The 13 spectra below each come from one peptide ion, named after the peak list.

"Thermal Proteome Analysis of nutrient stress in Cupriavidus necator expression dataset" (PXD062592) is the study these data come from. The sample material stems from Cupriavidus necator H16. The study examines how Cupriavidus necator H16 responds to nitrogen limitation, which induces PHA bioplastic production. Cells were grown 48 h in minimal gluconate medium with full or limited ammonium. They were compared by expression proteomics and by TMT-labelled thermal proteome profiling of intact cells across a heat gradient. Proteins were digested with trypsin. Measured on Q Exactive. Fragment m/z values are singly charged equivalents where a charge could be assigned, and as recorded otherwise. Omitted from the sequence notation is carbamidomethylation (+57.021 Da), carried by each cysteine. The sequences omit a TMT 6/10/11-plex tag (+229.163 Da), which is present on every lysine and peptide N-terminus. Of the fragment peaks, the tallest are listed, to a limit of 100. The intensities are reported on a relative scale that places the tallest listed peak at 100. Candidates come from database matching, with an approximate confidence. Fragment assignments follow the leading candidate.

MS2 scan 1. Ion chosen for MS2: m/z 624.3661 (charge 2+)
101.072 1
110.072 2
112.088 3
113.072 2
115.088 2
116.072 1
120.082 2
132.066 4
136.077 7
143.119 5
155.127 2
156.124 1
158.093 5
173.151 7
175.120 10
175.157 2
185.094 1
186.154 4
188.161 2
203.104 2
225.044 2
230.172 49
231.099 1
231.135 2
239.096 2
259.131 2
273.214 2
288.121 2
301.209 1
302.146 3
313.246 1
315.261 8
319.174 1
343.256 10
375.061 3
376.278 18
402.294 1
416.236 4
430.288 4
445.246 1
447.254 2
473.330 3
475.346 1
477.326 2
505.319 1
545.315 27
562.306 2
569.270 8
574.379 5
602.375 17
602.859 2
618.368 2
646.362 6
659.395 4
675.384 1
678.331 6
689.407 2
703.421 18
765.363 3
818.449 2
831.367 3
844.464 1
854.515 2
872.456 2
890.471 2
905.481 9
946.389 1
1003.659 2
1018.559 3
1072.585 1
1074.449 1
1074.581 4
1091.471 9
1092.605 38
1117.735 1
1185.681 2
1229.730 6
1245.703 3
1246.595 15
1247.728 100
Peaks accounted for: tag ion (230.17), a1 (315.26), b1 (343.26), y1 (376.28), a2 (402.29), b2 (430.29), y2 (505.32), b3 (545.32), y3 (602.38), a4 (618.37), b4 (646.36), y4 (703.42), y5 (818.45), a6 (844.46), b6 (872.46), y6 (905.48), p (1247.73)
Rank 1: LSDTPEK
How sure: 99%
Elemental formula: C49[13C]8H96N10[15N]2O18
Precursor error: +0.1 ppm
Share of listed intensity explained: 55%
Precursor neutral mass: 1246.718 Da

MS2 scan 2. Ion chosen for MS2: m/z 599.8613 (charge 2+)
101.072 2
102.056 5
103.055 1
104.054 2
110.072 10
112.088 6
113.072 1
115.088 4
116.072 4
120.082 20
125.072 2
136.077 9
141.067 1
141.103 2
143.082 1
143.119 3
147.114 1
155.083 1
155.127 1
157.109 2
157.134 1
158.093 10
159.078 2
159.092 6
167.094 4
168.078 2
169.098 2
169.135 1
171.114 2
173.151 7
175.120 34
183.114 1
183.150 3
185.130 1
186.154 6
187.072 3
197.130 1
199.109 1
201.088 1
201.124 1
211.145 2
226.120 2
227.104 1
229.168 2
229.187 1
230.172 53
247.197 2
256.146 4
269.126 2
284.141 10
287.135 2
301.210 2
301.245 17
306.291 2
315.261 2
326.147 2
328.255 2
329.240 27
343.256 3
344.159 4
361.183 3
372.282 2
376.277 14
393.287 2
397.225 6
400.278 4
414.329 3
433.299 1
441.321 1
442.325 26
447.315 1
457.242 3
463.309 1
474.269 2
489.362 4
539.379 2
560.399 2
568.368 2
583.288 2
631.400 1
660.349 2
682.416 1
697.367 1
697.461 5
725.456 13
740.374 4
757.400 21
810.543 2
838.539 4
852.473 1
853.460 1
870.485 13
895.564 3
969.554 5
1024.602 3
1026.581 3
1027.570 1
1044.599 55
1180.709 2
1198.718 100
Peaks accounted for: Imm-E (102.06), Imm-R-NH3 (112.09), y1-H2O (157.11), y1-NH3 (158.09), Imm-W (159.09), y1 (175.12), tag ion (230.17), y2-NH3 (287.14), a1 (301.25), b1 (329.24), y3-NH3 (344.16), y3 (361.18), int LPW (397.23), a2 (414.33), b2 (442.33), y4-NH3 (457.24), y4 (474.27), b3 (539.38), int PWLGE (583.29), y5 (660.35), a4 (697.46), b4 (725.46), y6-NH3 (740.37), y6 (757.40), a5 (810.54), b5 (838.54), y7-H2O (852.47), y7-NH3 (853.46), y7 (870.49), b6 (895.56), b7 (1024.60), p (1198.72)
Rank 1: VLPWLGER
How sure: 99%
Elemental formula: C54[13C]4H92N13[15N]O13
Precursor error: +0.6 ppm
Share of listed intensity explained: 60%
Precursor neutral mass: 1197.708 Da

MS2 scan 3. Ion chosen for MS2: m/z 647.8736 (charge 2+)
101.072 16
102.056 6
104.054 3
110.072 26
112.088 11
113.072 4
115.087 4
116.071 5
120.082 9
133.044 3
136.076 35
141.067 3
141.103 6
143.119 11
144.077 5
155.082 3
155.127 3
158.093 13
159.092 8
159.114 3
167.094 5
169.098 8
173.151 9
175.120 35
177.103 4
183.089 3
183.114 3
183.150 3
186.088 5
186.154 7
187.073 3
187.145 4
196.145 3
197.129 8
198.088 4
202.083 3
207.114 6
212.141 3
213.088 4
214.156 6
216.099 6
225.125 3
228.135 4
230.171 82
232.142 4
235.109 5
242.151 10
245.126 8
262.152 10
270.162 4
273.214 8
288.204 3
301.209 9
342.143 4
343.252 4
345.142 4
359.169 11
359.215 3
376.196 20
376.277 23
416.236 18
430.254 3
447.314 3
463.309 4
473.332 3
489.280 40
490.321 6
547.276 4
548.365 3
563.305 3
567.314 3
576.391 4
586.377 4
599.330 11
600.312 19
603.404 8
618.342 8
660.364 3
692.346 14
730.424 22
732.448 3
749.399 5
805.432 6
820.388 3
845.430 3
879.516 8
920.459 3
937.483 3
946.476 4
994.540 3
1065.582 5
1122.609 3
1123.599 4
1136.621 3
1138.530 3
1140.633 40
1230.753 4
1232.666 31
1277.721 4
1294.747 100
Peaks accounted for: Imm-E (102.06), Imm-F (120.08), tag ion (230.17), a1 (273.21), b1 (301.21), y1 (376.28), b2 (416.24), y2 (490.32), b3 (563.31), y3-NH3 (586.38), y3 (603.40), b4 (692.35), y4 (732.45), b5 (805.43), y5 (879.52), y6 (994.54), p (1294.75)
Rank 1: ADFELNK
How sure: 90%
Elemental formula: C53[13C]8H97N11[15N]2O17
Precursor error: -0.6 ppm
Share of listed intensity explained: 33%
Precursor neutral mass: 1293.733 Da

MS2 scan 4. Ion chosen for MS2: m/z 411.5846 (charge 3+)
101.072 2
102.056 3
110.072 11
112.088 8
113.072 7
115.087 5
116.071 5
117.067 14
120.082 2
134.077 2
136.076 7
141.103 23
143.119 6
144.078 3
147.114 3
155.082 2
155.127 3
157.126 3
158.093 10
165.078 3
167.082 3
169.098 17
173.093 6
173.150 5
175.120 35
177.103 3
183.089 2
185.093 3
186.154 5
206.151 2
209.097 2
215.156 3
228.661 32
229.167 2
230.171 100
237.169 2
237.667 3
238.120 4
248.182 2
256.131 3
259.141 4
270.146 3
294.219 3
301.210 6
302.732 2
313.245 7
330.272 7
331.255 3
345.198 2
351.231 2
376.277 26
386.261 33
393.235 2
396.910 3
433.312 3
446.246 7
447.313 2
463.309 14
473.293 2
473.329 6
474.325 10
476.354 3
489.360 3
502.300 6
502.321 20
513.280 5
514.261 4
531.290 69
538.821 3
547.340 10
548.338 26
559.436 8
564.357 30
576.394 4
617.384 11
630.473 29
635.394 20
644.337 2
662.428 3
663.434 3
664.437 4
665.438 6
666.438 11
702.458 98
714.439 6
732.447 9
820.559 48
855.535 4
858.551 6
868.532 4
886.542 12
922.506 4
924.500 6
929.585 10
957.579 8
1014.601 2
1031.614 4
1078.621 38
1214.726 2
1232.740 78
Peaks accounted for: Imm-R-NH3 (112.09), y1-NH3 (158.09), y1 (175.12), tag ion (230.17), int PSA-H2O (238.12), int PSA (256.13), y2-NH3 (259.14), b1²⁺ (294.22), y5-H2O (513.28), y5-NH3 (514.26), y5 (531.29), a1 (559.44), b2 (702.46), a4 (858.55), b4-H2O (868.53), b4 (886.54), a5 (929.59), b5 (957.58), p (1232.74)
Rank 1: KDPSATR
How sure: 95%
Elemental formula: C47[13C]8H95N13[15N]2O16
Precursor error: +2.4 ppm
Share of listed intensity explained: 42%
Precursor neutral mass: 1231.732 Da

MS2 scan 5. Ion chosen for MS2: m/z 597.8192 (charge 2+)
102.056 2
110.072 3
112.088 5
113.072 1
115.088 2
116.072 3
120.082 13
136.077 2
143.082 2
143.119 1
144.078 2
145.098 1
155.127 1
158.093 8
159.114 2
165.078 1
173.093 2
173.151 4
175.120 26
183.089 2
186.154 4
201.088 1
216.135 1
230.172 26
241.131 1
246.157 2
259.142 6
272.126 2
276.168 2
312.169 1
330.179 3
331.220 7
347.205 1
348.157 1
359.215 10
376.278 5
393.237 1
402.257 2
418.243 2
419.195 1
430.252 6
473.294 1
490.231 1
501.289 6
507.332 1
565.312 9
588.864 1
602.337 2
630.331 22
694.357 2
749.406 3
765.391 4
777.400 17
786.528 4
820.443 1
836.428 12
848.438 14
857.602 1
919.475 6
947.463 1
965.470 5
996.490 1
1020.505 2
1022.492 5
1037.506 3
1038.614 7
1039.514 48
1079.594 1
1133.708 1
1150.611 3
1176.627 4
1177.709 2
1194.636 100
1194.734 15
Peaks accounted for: Imm-E (102.06), Imm-R-NH3 (112.09), Imm-F (120.08), y1-NH3 (158.09), y1 (175.12), tag ion (230.17), y2-NH3 (259.14), int AAE (272.13), y2 (276.17), y3-NH3 (330.18), a1 (331.22), y3 (347.21), int AEF (348.16), b1 (359.22), a2 (402.26), y4 (418.24), int AAEF (419.20), b2 (430.25), a3 (473.29), b3 (501.29), y5 (565.31), a4 (602.34), b4 (630.33), y6 (694.36), a5 (749.41), y7 (765.39), b5 (777.40), a6 (820.44), y8 (836.43), b6 (848.44), b7 (919.48), p (1194.64)
Rank 1: EAAEFAATR
How sure: 99%
Elemental formula: C49[13C]4H84N13[15N]O17
Precursor error: -0.4 ppm
Share of listed intensity explained: 68%
Precursor neutral mass: 1193.624 Da

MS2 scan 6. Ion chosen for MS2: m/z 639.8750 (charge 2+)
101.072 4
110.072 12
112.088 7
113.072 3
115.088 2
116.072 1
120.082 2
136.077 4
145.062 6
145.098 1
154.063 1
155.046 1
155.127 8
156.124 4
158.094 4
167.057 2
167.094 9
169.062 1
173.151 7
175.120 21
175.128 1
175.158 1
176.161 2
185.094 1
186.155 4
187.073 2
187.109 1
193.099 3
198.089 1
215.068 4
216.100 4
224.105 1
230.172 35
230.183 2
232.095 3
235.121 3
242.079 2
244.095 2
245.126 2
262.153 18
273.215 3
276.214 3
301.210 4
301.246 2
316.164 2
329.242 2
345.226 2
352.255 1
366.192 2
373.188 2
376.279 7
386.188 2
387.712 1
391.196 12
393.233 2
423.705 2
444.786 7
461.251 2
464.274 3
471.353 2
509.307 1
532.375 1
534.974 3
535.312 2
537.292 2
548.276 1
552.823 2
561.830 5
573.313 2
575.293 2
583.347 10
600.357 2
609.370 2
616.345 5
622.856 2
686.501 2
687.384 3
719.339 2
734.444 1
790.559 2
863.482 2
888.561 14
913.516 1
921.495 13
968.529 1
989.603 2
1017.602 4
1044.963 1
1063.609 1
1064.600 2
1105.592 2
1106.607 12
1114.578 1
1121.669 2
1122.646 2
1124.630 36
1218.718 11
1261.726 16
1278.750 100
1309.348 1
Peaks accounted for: Imm-R-NH3 (112.09), y1-NH3 (158.09), y1 (175.12), tag ion (230.17), y2-NH3 (245.13), y2 (262.15), a1 (301.25), b1 (329.24), y3-H2O (373.19), y3 (391.20), b4²⁺ (444.79), b5²⁺ (509.31), b6²⁺ (552.82), b2 (686.50), b4 (888.56), b5 (1017.60), p (1278.75)
Rank 1: VKSDESR
How sure: 85%
Elemental formula: C48[13C]8H97N13[15N]2O18
Precursor error: +0.7 ppm
Share of listed intensity explained: 44%
Precursor neutral mass: 1277.735 Da

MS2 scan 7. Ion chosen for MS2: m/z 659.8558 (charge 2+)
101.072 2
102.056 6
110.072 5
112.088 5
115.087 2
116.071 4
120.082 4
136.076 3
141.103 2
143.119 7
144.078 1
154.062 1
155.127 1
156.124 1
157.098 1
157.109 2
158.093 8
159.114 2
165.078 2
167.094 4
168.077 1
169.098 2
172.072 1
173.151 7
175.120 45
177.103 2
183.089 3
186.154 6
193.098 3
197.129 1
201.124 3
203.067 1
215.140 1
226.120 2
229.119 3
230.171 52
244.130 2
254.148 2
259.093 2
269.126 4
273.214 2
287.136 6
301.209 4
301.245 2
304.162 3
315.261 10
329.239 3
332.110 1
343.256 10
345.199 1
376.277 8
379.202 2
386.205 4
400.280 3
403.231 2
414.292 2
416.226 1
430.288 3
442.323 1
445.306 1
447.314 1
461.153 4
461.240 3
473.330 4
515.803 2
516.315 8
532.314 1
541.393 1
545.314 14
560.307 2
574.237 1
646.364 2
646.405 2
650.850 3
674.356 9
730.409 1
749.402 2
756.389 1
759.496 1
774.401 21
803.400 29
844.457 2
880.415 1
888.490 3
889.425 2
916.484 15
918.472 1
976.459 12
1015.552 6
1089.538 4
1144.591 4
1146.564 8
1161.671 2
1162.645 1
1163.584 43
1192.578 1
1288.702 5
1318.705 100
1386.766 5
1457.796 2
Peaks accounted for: Imm-E (102.06), Imm-R-NH3 (112.09), y1-H2O (157.11), y1-NH3 (158.09), y1 (175.12), tag ion (230.17), y2-NH3 (287.14), y2 (304.16), a1 (315.26), int SDE (332.11), b1 (343.26), y3-NH3 (386.21), y3 (403.23), b2 (430.29), int SDEE (461.15), y4 (516.32), b3 (545.31), a4 (646.36), p-H2O²⁺ (650.85), b4 (674.36), y6-H2O (756.39), y6 (774.40), b5 (803.40), a6 (888.49), y7 (889.43), b6 (916.48), y8 (976.46), b7 (1015.55), b8 (1144.59), p (1318.71)
Rank 1: ISDEEIVER
How sure: 99%
Elemental formula: C53[13C]4H96N13[15N]O21
Precursor error: -0.6 ppm
Share of listed intensity explained: 64%
Precursor neutral mass: 1317.697 Da

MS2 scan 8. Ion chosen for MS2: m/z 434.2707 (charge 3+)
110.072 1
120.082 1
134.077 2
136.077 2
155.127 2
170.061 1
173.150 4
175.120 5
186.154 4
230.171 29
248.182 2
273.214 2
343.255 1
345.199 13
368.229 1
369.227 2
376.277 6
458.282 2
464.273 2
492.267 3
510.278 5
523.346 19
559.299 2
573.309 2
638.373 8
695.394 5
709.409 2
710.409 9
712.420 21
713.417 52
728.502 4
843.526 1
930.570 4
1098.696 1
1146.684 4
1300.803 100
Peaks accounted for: y1 (175.12), tag ion (230.17), b1 (343.26), b2 (458.28), b3 (573.31), y4 (728.50), y5 (843.53), b4 (930.57), p (1300.80)
Rank 1: IDDKPVR
How sure: 85%
Next best: LDDKPVR (prob. 5%)
Elemental formula: C52[13C]8H103N13[15N]2O16
Precursor error: -1.0 ppm
Share of listed intensity explained: 45%
Precursor neutral mass: 1299.790 Da

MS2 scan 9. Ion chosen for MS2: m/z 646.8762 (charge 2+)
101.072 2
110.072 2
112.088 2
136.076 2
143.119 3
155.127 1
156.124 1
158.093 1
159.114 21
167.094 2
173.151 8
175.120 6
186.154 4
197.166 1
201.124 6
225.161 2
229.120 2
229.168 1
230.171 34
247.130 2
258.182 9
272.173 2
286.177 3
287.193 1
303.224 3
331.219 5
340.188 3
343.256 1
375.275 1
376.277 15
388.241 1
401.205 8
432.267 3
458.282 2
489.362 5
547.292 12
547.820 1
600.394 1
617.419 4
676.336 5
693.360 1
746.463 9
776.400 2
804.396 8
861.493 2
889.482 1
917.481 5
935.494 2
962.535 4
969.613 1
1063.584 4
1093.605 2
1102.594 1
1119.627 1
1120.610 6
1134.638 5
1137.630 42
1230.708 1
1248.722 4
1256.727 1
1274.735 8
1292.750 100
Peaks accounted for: Imm-Q (101.07), tag ion (230.17), a1 (303.22), b1 (331.22), y1 (376.28), b2 (432.27), y2 (489.36), b3 (547.29), y3-NH3 (600.39), y3 (617.42), b4 (676.34), y4 (746.46), a5 (776.40), b5 (804.40), y5 (861.49), a6 (889.48), b6 (917.48), y6 (962.54), p (1292.75)
Rank 1: TTDEQLK
How sure: 99%
Elemental formula: C50[13C]8H99N11[15N]2O19
Precursor error: -0.8 ppm
Share of listed intensity explained: 55%
Precursor neutral mass: 1291.738 Da

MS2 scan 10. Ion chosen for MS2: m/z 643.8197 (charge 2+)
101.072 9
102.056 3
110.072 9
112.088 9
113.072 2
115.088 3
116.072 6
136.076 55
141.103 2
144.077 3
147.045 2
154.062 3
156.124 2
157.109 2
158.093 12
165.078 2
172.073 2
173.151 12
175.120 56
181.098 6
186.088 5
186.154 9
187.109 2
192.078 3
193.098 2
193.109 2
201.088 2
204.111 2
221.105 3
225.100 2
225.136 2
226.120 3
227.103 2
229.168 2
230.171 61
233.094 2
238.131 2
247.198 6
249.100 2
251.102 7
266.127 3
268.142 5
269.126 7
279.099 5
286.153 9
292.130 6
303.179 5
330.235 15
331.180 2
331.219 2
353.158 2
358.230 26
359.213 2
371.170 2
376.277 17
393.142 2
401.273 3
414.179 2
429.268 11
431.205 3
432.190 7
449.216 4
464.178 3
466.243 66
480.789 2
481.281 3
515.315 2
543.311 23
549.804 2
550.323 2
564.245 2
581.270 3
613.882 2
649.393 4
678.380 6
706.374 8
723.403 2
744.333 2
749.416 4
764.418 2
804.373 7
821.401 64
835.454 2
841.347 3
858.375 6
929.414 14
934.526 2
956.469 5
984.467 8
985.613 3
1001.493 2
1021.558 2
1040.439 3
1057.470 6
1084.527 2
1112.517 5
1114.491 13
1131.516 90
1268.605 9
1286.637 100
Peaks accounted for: Imm-Q (101.07), Imm-R-NH3 (112.09), Imm-Y (136.08), y1-H2O (157.11), y1-NH3 (158.09), y1 (175.12), int AN (186.09), tag ion (230.17), int YD-CO (251.10), int YD (279.10), y2-NH3 (286.15), int YQ (292.13), y2 (303.18), a1 (330.24), b1 (358.23), int NYD (393.14), a2 (401.27), b2 (429.27), y3-NH3 (449.22), int ANYD (464.18), y3 (466.24), a3 (515.32), b3 (543.31), y4-NH3 (564.25), y4 (581.27), a4 (678.38), b4 (706.37), y5 (744.33), b5-NH3 (804.37), b5 (821.40), y6-NH3 (841.35), y6 (858.38), y7 (929.41), a6 (956.47), b6 (984.47), a7 (1084.53), b7 (1112.52), p (1286.64)
Rank 1: QANYDYQR
How sure: 99%
Elemental formula: C53[13C]4H84N15[15N]O18
Precursor error: -0.4 ppm
Share of listed intensity explained: 67%
Precursor neutral mass: 1285.625 Da

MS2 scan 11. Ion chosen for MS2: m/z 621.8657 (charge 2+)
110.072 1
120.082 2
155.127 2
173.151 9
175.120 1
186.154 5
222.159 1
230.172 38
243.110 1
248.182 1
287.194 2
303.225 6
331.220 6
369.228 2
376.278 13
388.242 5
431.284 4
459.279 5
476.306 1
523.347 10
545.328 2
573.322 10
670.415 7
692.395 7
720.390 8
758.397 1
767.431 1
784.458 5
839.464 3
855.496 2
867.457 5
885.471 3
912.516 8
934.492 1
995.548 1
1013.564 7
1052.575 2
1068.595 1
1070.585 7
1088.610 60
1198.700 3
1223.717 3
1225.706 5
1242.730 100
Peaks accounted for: Imm-F (120.08), tag ion (230.17), int GAN (243.11), a1 (303.23), b1 (331.22), y1 (376.28), b2 (388.24), a3 (431.28), b3 (459.28), y2 (523.35), a4 (545.33), b4 (573.32), y3 (670.42), a5 (692.40), b5 (720.39), y4-NH3 (767.43), y4 (784.46), a6 (839.46), y5 (855.50), b6 (867.46), y6 (912.52), p (1242.73)
Rank 1: TGANFFK
How sure: 99%
Elemental formula: C53[13C]8H93N11[15N]2O14
Precursor error: -0.4 ppm
Share of listed intensity explained: 68%
Precursor neutral mass: 1241.717 Da

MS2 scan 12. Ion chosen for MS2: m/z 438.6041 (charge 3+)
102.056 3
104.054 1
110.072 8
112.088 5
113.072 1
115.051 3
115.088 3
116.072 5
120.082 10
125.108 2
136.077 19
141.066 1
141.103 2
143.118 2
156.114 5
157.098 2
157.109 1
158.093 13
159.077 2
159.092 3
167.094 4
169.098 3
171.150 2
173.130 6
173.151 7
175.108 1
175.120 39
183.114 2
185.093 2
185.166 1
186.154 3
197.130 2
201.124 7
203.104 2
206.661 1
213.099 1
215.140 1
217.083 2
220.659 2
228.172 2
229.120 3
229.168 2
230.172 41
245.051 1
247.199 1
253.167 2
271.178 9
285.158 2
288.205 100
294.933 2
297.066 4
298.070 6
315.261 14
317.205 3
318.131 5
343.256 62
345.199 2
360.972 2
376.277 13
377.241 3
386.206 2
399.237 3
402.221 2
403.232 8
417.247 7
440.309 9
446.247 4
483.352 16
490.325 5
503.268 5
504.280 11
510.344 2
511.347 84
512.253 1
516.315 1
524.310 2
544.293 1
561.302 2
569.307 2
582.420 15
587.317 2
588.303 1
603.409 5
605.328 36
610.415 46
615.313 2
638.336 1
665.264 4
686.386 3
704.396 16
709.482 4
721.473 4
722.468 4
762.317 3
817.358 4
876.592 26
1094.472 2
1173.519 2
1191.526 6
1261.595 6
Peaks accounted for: Imm-R-NH3 (112.09), int PA-CO (141.10), y1-H2O (157.11), y1-NH3 (158.09), int PA (169.10), int VT-CO (173.13), int TT-CO (175.11), y1 (175.12), int VT-H2O (183.11), int TT-H2O (185.09), int VT (201.12), int TT (203.10), int TD (217.08), int DL (229.12), tag ion (230.17), y2-NH3 (271.18), y2 (288.21), a1 (315.26), int TTD (318.13), b1 (343.26), y3-NH3 (386.21), y3 (403.23), b2 (440.31), a3 (483.35), y4 (504.28), b3 (511.35), a4 (582.42), y5-H2O (587.32), y5-NH3 (588.30), y5 (605.33), b4 (610.42), y6-H2O (686.39), y6 (704.40), b5 (709.48)
Rank 1: LPAVVTTDLR
How sure: 99%
Elemental formula: C56[13C]4H105N14[15N]O17
Precursor error: -1.0 ppm
Share of listed intensity explained: 70%
Precursor neutral mass: 1312.790 Da

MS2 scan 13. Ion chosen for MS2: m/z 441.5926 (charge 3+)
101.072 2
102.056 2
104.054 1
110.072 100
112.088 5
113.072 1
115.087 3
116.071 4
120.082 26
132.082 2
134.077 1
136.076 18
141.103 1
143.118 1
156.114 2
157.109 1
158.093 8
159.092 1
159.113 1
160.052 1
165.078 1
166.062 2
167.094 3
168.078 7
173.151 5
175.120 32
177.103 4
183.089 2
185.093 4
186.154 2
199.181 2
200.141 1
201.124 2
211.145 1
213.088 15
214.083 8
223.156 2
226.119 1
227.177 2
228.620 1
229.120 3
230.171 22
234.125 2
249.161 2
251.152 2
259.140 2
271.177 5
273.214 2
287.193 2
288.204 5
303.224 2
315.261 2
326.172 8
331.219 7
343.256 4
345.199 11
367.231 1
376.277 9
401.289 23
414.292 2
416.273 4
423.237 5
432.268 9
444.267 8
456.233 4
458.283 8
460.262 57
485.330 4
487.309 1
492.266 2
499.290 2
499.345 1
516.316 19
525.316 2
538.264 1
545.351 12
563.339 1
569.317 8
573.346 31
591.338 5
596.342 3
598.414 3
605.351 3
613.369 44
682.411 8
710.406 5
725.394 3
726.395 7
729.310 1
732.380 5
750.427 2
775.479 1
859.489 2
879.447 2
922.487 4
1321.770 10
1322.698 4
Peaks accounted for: Imm-E (102.06), Imm-H (110.07), Imm-R-NH3 (112.09), y1-H2O (157.11), y1-NH3 (158.09), y1 (175.12), int PD-CO (185.09), int IL-CO (199.18), int DI-CO (201.12), int PD (213.09), int LH-CO (223.16), int IL (227.18), int DI (229.12), tag ion (230.17), int LH (251.15), y2-NH3 (271.18), y2 (288.20), a1 (303.22), int PDI (326.17), b1 (331.22), y3 (401.29), a2 (432.27), b2 (460.26), y4-NH3 (499.29), y4 (516.32), a3 (545.35), b3 (573.35), y5-NH3 (596.34), y5 (613.37), a4 (682.41), b4 (710.41), y6 (750.43), b6 (922.49)
Rank 1: TELHPDILR
How sure: 99%
Elemental formula: C56[13C]4H100N15[15N]O17
Precursor error: +0.2 ppm
Share of listed intensity explained: 66%
Precursor neutral mass: 1321.756 Da